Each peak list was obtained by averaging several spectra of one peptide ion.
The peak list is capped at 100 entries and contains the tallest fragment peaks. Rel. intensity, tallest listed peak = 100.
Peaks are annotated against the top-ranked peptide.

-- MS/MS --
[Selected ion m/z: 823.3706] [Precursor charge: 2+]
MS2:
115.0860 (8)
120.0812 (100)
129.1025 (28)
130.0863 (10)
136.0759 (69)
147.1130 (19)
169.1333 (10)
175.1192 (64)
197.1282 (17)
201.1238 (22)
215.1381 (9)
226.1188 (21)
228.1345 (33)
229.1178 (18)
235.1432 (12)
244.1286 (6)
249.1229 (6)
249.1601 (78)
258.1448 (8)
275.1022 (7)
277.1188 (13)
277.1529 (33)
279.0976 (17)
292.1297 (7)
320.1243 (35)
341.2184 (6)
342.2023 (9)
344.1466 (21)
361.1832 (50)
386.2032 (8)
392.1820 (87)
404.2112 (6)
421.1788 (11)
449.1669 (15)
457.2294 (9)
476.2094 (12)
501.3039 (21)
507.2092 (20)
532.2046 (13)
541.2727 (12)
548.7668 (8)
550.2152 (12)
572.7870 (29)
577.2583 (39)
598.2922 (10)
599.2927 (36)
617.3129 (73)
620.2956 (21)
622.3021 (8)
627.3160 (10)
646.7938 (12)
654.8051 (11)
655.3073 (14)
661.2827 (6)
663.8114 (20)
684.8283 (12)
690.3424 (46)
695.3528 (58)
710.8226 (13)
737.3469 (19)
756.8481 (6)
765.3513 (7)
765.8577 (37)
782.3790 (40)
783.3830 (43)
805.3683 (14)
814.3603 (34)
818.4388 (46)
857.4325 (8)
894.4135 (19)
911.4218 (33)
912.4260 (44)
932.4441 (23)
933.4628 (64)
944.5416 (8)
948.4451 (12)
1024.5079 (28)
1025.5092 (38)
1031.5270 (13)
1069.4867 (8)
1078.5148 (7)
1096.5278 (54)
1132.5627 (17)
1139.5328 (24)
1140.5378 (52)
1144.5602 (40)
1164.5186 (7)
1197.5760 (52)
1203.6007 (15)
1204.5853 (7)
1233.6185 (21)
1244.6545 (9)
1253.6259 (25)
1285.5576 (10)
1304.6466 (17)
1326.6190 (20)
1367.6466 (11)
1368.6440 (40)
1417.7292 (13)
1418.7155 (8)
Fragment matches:
| m/z | ion |
|---|---|
| 175.1192 | y1 |
| 361.1832 | y3 |
| 476.2094 | y4 |
| 577.2583 | y5 |
| 690.3424 | y6 |
| 818.4388 | y7 |
| 933.4628 | y8 |
| 1096.5278 | y9 |
| 548.7668 | y9++ |
| 1197.5760 | y10 |
| 599.2927 | y10++ |
| 1326.6190 | y11 |
| 663.8114 | y11++ |
| 737.3469 | y12++ |
| 765.8577 | y13++ |
| 320.1243 | b3 |
| 449.1669 | b4 |
| 550.2152 | b5 |
| 1069.4867 | b9 |
| 1285.5576 | b11 |
| 1078.5148 | y9-H2O |
| 654.8051 | y11-H2O++ |
| 756.8481 | y13-H2O++ |
| 532.2046 | b5-H2O |
| 292.1297 | a3 |
| 421.1788 | a4 |
| 814.3603 | p-H2O++ |
| 120.0812 | imm. F |
| 136.0759 | imm. Y |
| 655.3073 | y11-H2O++ 13C |
Putative IDs:
* DGFETYDKLTDADR (almost certain)
Modified residues: none
Formula: C70H104N18O28
Explained intensity: 39%
Bonds covered: 12 of 13
Protein match: Iron uptake system component EfeO (efeO, P0AB24)
Location: 338-351
Taxon: Escherichia coli
Residues whose order the peaks leave open: A12-D13

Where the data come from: Material from Escherichia coli was analysed. Dissociation method: HCD.